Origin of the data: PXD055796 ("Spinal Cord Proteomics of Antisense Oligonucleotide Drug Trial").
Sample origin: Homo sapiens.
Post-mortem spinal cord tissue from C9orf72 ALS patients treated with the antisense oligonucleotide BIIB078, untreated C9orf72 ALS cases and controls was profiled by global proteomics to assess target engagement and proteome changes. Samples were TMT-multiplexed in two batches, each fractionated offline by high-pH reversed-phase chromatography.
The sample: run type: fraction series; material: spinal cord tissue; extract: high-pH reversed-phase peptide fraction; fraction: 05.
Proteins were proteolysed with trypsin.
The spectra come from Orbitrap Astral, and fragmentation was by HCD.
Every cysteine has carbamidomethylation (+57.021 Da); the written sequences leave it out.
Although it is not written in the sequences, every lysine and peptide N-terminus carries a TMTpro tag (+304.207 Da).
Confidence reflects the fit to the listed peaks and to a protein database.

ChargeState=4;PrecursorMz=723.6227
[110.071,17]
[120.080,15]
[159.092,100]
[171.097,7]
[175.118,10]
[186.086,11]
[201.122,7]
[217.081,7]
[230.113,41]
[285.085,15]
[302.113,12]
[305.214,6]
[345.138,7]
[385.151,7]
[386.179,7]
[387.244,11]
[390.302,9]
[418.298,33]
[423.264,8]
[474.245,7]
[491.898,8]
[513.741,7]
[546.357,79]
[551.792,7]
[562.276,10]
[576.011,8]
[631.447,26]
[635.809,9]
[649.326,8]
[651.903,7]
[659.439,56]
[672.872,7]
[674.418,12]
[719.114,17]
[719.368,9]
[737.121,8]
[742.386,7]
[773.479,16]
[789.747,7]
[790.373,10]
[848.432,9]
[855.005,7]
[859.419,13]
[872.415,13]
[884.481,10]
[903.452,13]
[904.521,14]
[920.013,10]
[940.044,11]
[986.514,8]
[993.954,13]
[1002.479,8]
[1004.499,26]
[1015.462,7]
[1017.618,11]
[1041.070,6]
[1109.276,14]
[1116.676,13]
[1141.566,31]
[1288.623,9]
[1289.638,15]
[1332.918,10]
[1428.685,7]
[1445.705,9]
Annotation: {"y1 +R": 175.118, "y6": 790.373, "y7 +I": 903.452, "y8 +T": 1004.499, "y9 +H": 1141.566, "y10 +F": 1288.623, "y11 +R(cit)": 1445.705, "b1 +L": 418.298, "b2 +Q": 546.357, "b3 +I": 659.439, "y9-H2O++": 562.276, "y10-H2O++": 635.809, "y11-NH3": 1428.685, "y17-NH3++": 1015.462, "a1": 390.302, "a3": 631.447, "p-H2O++++": 719.114, "p-NH3++++": 719.368, "GQ internal": 186.086, "DT internal": 217.081, "TAG internal": 230.113, "WD internal": 302.113, "DTAG internal": 345.138, "FHT internal": 386.179, "imm. H": 110.071, "imm. F": 120.080, "imm. W": 159.092, "cleaved tag": 305.214}
Proposed peptide: LQIWDTAGQER(cit)FHTITTSYYR
Estimated probability: 85%
Alternatives: n/a
Theoretical neutral mass: 2890.4574 Da; Mass error: +1.5 ppm; Matched intensity: 63%; Backbone bonds with an ion: 10 of 20; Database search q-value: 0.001; Neutral mass: 2890.462 Da